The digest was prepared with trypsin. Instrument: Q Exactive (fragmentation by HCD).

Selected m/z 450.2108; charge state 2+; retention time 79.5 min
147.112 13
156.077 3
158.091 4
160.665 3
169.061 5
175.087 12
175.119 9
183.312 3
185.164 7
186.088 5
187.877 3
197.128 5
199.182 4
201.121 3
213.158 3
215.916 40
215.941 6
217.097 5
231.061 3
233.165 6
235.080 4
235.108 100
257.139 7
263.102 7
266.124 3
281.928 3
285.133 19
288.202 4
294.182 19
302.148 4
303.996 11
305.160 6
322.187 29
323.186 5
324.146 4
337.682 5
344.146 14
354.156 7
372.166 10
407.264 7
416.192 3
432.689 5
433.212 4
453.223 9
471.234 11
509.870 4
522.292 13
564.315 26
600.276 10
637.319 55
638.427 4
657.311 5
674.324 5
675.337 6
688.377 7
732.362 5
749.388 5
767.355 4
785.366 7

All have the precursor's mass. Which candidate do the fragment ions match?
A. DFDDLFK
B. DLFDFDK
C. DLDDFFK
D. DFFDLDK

A. b and y ions with a match: 6 for A, 1 for B, 3 for C and 3 for D.

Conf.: very strong
Peak labels: 147.112 y1 | 235.108 a2 | 263.102 b2 | 294.182 y2 | 344.146 int(DDL) | 407.264 y3 | 522.292 y4 | 637.319 y5 | 767.355 y6-NH3
Another precursor seems to contribute: HFSVEGQLEFR (3+, m/z 450.23): 175.119 y1 | 285.133 b2 | 322.187 y2 | 372.166 b3 | 471.234 b4 | 564.315 y4 | 600.276 b5 | 749.388 y6